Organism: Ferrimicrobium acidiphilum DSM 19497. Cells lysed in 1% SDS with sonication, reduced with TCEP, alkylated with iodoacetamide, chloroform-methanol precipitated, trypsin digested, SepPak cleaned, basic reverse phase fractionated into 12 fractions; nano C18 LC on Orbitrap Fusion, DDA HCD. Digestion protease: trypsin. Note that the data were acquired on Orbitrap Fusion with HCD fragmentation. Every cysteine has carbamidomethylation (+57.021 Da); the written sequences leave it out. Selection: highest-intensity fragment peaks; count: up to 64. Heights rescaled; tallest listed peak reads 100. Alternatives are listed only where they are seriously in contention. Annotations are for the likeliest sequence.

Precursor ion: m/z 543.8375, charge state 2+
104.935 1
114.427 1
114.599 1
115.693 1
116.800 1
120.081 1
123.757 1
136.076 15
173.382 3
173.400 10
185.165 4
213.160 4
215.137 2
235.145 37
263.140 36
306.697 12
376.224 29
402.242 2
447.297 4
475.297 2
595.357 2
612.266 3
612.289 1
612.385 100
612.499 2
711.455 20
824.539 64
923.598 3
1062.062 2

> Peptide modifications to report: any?
None to report.

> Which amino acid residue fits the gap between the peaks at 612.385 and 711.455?
Gap 99.070: valine (V), residue mass 99.068.

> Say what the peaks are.
402.242 y3 +VQR
612.385 y5 +PL
306.697 y5^2+
711.455 y6 +V
824.539 y7 +L
923.598 y8 +V
263.140 b2 +YV
376.224 b3 +L
475.297 b4 +V
595.357 y5-NH3
235.145 a2
447.297 a4
185.165 VL-CO internal
213.160 VL internal
136.076 Imm-Y

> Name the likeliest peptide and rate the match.
* YVLVPLVQR | very high, 99%

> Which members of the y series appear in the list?
y3, y5, y6, y7 and y8.

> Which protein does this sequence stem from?
PDZ domain (Also known as DHR or GLGF) (FEAC_18940, A0A0D8FT06), residues 316 to 324.

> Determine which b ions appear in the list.
b2, b3 and b4.